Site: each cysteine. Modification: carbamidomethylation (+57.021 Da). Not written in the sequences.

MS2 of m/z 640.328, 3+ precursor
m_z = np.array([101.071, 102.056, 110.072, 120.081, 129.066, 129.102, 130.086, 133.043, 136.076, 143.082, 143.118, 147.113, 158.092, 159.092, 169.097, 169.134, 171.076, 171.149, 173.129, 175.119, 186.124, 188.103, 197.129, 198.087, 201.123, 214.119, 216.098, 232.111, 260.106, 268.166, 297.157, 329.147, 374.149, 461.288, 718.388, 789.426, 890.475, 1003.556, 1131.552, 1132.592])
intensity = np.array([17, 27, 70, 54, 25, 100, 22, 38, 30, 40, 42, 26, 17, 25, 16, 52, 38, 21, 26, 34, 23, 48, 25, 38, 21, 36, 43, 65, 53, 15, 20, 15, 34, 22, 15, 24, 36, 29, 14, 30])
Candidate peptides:
#1 NTVCVNVELTAEQWKK (99%)
PTMs: only the fixed ones
Matched intensity: 46%
Backbone bonds with an ion: 8 of 15
Protein match: Kinesin-1 heavy chain (KIF5B, P33176)
Measured neutral mass: 1917.962 Da
Order not shown by the fragments: N1-T2, V3-V7, E12-Q13, W14-K15
Interpreted peaks: 147.11 [y_1]; 461.29 [y_3]; 718.39 [y_5]; 789.43 [y_6]; 890.48 [y_7]; 1003.56 [y_8]; 1132.59 [y_9]; 216.10 [b_2]; 129.10 [y_1-18]; 130.09 [y_1-17]; 198.09 [b_2-18]; 297.16 [b_3-18]; 188.10 [a_2]; 329.15 [internal AEQ]; 374.15 [internal CVN]; 101.07 [Q immonium]; 102.06 [E immonium]; 133.04 [C(cam) immonium]; 159.09 [W immonium]

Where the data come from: The material is from Homo sapiens. Experimental condition: material: peripheral blood mononuclear cells; treatment: untreated control; extract: cytoplasmic proteins; method: LC-MS/MS, Q Exactive. The proteins underwent trypsin digestion. Ion dissociation was performed by HCD.